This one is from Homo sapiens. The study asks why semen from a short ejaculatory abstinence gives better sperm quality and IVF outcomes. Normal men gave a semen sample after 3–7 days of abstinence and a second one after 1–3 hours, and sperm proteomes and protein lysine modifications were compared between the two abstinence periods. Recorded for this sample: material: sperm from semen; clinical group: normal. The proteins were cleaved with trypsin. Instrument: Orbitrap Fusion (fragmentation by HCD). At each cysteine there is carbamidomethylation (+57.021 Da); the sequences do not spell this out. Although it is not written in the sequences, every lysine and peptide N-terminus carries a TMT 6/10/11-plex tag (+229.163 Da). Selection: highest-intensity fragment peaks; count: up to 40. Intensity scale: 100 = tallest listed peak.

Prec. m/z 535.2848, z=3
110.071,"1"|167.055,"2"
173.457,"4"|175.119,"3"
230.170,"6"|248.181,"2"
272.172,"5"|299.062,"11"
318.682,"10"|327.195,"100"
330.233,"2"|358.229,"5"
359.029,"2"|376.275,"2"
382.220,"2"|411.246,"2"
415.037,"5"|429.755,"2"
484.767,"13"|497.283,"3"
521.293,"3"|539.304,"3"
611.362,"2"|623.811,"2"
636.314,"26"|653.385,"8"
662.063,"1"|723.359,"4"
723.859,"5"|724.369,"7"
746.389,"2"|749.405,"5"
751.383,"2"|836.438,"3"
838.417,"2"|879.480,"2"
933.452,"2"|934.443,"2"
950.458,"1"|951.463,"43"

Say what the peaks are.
{"327.195": "y5++", "951.463": "b6", "636.314": "b3", "484.767": "y8++", "318.682": "y5-NH3++", "653.385": "y5", "230.170": "tag ion", "358.229": "b1", "749.405": "b4", "272.172": "y2", "175.119": "y1", "539.304": "y4-NH3", "521.293": "b2", "836.438": "b5", "838.417": "y7-NH3", "933.452": "b6-H2O", "934.443": "b6-NH3", "411.246": "y3-NH3", "623.811": "y10++", "330.233": "a1", "751.383": "y6-NH3", "382.220": "int PQR"}

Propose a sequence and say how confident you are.
QYDISDPQRPR
ID confidence: high